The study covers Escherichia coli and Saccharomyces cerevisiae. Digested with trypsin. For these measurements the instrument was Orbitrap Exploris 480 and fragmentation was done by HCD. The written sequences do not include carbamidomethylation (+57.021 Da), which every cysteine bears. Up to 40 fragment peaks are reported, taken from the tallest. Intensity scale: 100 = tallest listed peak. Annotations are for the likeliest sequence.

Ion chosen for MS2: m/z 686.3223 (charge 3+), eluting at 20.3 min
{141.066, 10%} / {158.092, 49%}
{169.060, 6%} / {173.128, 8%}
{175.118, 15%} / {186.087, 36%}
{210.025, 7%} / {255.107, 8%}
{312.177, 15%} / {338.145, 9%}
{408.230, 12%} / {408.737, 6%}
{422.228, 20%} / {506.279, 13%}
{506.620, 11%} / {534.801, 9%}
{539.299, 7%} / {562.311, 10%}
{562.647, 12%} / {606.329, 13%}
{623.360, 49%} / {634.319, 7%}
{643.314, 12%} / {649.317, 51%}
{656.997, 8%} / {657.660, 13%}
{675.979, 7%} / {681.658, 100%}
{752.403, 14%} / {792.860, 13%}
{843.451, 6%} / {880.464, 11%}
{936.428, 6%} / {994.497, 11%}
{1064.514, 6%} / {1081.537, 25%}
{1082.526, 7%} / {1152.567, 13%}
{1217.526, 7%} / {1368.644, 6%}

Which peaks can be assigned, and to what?
| m/z | ion |
|---|---|
| 158.09 | a2 |
| 169.06 | b2-NH3 |
| 175.12 | y1 |
| 186.09 | b2 |
| 255.11 | b3-H2O |
| 312.18 | y2 |
| 408.23 | y3-NH3 |
| 606.33 | y5-NH3 |
| 623.36 | y5 |
| 752.40 | y6 |
| 792.86 | y14++ |
| 880.46 | y7 |
| 936.43 | y17++ |
| 994.50 | y8 |
| 1064.51 | y9-NH3 |
| 1081.54 | y9 |
| 1152.57 | y10 |
| 1368.64 | y12 |

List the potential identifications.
{"NASTVSEDTASNQEPTLHR": "near certain, 99%"}

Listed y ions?
y1, y2, y5, y6, y7, y8, y9, y10, y12, y14 and y17.

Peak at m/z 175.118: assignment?
m/z 175.118 is labelled y1, which refers to the last residue (R), charge 1+.

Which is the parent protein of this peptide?
Phenylalanine-specific permease (pheP, P24207, Escherichia coli), residues 3 to 21.